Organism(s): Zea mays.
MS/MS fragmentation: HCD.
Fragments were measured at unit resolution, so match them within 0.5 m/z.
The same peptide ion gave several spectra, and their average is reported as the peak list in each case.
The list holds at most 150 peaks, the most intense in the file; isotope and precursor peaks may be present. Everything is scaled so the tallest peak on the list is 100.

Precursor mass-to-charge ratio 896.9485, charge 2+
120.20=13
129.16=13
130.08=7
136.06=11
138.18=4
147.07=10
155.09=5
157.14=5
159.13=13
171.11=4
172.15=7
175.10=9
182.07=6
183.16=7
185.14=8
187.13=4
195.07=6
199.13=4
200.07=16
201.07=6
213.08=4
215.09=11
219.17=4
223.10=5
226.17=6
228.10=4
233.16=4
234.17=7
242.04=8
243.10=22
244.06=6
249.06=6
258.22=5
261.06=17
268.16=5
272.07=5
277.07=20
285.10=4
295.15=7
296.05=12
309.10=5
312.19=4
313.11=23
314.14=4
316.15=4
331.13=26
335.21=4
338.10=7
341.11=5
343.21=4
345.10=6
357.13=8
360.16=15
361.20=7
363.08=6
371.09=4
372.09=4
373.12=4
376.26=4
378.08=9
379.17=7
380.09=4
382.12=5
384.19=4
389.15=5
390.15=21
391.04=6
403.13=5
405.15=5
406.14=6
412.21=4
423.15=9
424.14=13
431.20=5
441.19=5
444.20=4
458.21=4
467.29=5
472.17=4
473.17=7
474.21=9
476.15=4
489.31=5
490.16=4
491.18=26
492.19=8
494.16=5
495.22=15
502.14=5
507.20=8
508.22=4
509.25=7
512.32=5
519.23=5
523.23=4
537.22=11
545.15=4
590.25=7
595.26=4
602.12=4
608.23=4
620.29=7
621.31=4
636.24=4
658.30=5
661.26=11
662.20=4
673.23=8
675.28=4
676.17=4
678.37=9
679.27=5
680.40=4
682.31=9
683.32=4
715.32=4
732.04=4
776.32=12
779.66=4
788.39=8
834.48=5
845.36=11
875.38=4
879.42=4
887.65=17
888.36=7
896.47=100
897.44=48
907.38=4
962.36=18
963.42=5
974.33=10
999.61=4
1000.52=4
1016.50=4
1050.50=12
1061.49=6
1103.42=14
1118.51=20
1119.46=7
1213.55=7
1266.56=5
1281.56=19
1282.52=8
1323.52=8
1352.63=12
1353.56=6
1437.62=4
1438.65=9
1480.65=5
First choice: QALQAYGVSVDAVC[+57.0215]PSK
Est. probability: 0.99
Mods: carbamidomethylation on C14
Molecular formula: C77H125N21O26S
Cleavages seen: 15 of 16
Peak annotations:
  147.07 y1
  234.17 y2
  331.13 y3
  491.18 y4
  590.25 y5
  661.26 y6
  776.32 y7
  875.38 y8
  962.36 y9
  1061.49 y10
  1118.51 y11
  1281.56 y12
  1352.63 y13
  1480.65 y14
  200.07 b2
  313.11 b3
  441.19 b4
  512.32 b5
  675.28 b6
  182.07 b2-H2O
  295.15 b3-H2O
  423.15 b4-H2O
  424.14 b4-NH3
  494.16 b5-H2O
  495.22 b5-NH3
  658.30 b6-NH3
  715.32 b7-NH3
  172.15 a2
  285.10 a3
  887.65 parent-H2O^2
  136.06 imm(Y)
  492.19 y4 13C
  662.20 y6 13C
  963.42 y9 13C
  1119.46 y11 13C
  1282.52 y12 13C
  1353.56 y13 13C